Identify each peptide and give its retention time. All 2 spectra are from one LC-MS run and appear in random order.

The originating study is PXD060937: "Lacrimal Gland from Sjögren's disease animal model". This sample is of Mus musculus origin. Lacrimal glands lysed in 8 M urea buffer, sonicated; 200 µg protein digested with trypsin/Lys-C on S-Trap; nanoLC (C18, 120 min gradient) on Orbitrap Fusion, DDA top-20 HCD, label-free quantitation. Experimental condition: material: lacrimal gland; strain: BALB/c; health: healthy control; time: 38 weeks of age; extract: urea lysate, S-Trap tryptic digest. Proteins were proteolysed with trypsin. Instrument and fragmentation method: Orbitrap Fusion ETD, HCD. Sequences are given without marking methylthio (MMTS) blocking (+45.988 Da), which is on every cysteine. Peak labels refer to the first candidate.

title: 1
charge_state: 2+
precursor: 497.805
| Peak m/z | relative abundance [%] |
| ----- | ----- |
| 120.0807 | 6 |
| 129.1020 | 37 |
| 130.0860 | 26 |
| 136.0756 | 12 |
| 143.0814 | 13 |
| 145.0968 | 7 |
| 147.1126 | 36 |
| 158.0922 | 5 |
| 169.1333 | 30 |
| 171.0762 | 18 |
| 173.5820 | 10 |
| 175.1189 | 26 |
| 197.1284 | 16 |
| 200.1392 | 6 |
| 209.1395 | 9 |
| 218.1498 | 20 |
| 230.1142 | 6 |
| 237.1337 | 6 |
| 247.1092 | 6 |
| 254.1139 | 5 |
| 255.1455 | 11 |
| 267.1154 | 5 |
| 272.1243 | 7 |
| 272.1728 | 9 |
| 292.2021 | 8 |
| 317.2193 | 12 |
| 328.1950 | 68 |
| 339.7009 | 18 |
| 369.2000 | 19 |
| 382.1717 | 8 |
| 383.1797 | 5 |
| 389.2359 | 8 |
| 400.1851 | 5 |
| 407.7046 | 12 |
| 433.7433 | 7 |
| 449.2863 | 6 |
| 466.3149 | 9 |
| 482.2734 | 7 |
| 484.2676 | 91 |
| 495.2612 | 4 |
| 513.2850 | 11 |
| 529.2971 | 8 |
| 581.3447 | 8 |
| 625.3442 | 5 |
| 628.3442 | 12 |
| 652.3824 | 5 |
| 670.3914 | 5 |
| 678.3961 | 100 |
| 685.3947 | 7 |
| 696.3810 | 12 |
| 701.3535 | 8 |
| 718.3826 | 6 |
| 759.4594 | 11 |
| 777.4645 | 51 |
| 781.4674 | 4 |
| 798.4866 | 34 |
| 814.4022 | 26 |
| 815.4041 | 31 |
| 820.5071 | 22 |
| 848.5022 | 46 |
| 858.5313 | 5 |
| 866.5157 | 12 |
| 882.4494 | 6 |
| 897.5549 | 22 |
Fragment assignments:
ion	m/z
y1 +K	147.1126
y2 +A	218.1498
y3 +V	317.2193
y5 +PD	529.2971
y6 +R	685.3947
y7 +I	798.4866
y8 +V	897.5549
b2 +PV	197.1284
b4 +IR	466.3149
b6 +PD	678.3961
b6^2	339.7009
b7 +V	777.4645
b7^2	389.2359
b8 +A	848.5022
y1-18	129.1020
y1-17	130.0860
y2-18	200.1392
b3-18	292.2021
b7-18	759.4594
a2	169.1333
a8	820.5071
IRPD internal	482.2734
Proposed sequence: PVIRPDVAK - near certain
Elution time: 29.0 minutes

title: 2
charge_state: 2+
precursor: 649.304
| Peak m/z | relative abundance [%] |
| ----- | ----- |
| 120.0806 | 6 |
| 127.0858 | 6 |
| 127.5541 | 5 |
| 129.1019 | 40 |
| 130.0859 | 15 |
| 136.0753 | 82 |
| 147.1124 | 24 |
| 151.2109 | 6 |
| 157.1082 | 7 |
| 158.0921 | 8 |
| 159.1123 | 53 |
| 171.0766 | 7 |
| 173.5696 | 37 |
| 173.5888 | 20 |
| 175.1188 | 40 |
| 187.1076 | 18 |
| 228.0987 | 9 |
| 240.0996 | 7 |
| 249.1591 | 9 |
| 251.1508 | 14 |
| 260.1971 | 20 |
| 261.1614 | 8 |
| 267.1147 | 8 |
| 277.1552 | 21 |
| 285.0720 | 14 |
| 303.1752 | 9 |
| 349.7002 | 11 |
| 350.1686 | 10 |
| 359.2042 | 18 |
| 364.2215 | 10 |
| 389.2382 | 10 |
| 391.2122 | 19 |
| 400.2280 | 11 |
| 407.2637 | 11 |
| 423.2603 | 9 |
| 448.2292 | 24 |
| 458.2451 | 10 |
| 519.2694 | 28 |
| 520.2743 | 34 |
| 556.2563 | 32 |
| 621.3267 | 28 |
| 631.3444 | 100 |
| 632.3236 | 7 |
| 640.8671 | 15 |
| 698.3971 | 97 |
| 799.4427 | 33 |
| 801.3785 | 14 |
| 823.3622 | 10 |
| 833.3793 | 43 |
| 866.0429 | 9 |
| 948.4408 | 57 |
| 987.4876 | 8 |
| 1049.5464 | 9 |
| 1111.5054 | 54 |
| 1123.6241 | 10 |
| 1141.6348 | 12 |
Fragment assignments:
ion	m/z
y1 +R	175.1188
y3 +PS	359.2042
y6 +PNK	698.3971
y6^2	349.7002
y7 +T	799.4427
y7^2	400.2280
y8 +C	948.4408
y9 +Y	1111.5054
y9^2	556.2563
b2 +SV	187.1076
b3 +Y	350.1686
y1-18	157.1082
y1-17	158.0921
a2	159.1123
imm Y	136.0753
Proposed sequence: SVYCTPNKPSR - near certain
Elution time: 36.3 minutes